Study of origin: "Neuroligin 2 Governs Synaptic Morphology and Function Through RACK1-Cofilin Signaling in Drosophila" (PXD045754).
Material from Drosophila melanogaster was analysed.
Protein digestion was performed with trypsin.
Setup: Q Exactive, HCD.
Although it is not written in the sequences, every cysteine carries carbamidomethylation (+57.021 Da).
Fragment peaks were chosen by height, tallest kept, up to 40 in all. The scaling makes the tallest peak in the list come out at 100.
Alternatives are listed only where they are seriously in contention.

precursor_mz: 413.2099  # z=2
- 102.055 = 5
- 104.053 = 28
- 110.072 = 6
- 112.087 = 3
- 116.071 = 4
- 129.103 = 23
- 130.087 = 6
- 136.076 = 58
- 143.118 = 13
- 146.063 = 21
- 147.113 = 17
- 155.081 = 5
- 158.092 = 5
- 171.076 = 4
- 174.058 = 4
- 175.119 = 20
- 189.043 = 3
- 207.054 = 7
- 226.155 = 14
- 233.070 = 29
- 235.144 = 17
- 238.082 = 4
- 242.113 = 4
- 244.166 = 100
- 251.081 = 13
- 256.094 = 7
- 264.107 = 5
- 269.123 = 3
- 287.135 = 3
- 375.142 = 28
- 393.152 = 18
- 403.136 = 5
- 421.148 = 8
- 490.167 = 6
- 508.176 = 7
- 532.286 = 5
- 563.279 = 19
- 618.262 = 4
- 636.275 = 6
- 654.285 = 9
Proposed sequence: YVSTAER, 0.90
PTMs: none
Stretches of unproven order: Y1-V2, S3-E6
Peak labels:
- 102.055 = 5 immonium E
- 104.053 = 28 n/a
- 110.072 = 6 n/a
- 112.087 = 3 immonium R-NH3
- 116.071 = 4 n/a
- 129.103 = 23 n/a
- 130.087 = 6 n/a
- 136.076 = 58 immonium Y
- 143.118 = 13 n/a
- 146.063 = 21 n/a
- 147.113 = 17 n/a
- 155.081 = 5 n/a
- 158.092 = 5 y1-NH3
- 171.076 = 4 n/a
- 174.058 = 4 n/a
- 175.119 = 20 y1
- 189.043 = 3 n/a
- 207.054 = 7 n/a
- 226.155 = 14 n/a
- 233.070 = 29 n/a
- 235.144 = 17 a2
- 238.082 = 4 n/a
- 242.113 = 4 n/a
- 244.166 = 100 n/a
- 251.081 = 13 n/a
- 256.094 = 7 n/a
- 264.107 = 5 n/a
- 269.123 = 3 n/a
- 287.135 = 3 y2-NH3
- 375.142 = 28 n/a
- 393.152 = 18 n/a
- 403.136 = 5 n/a
- 421.148 = 8 n/a
- 490.167 = 6 n/a
- 508.176 = 7 n/a
- 532.286 = 5 n/a
- 563.279 = 19 y5
- 618.262 = 4 n/a
- 636.275 = 6 n/a
- 654.285 = 9 n/a